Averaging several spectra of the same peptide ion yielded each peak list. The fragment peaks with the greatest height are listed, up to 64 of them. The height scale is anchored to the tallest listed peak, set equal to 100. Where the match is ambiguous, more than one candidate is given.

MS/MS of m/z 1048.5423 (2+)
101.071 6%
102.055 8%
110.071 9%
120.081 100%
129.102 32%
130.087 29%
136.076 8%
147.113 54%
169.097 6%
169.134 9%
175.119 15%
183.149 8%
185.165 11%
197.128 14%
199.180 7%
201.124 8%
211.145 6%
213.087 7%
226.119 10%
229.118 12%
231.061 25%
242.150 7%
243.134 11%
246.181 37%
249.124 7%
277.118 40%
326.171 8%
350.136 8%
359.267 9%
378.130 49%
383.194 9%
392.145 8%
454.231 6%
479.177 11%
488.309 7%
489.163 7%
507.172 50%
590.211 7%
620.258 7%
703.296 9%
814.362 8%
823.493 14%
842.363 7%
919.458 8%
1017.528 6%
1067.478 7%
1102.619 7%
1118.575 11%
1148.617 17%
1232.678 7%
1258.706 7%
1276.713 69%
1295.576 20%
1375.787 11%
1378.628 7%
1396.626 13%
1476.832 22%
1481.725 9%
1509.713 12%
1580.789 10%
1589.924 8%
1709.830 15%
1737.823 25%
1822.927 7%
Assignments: 147.113 -> y1+ +K, 246.181 -> y2+ +V, 359.267 -> y3+ +I, 488.309 -> y4+ +E, 1276.713 -> y11+, 1375.787 -> y12+ +V, 1476.832 -> y13+ +T, 1589.924 -> y14+ +I, 231.061 -> b2+ +DD, 378.130 -> b3+ +F, 507.172 -> b4+ +E, 620.258 -> b5+ +I, 1295.576 -> b11+, 1396.626 -> b12+ +T, 1509.713 -> b13+ +L, 1737.823 -> b15+ +VE, 129.102 -> y1-H2O+, 130.087 -> y1-NH3+, 1258.706 -> y11-H2O+, 489.163 -> b4-H2O+, 703.296 -> b6-H2O+, 1378.628 -> b12-H2O+, 350.136 -> a3+, 479.177 -> a4+, 1481.725 -> a13+, 1709.830 -> a15+, 169.134 -> internal VP-CO, 197.128 -> internal VP, 201.124 -> internal TV, 226.119 -> internal PQ, 229.118 -> internal VE, 242.150 -> internal QI, 243.134 -> internal EI, 249.124 -> internal FE-CO, 277.118 -> internal FE, 392.145 -> internal DFE, 101.071 -> Imm-Q, 102.055 -> Imm-E, 120.081 -> Imm-F
Best match: DDFEITVPQIDTLVEIVK + a sodium ion in place of a proton (+21.982 Da) (site open) 99%
Protein's organism: Escherichia coli

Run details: The sample under study is from Escherichia coli. The fragments were produced by HCD.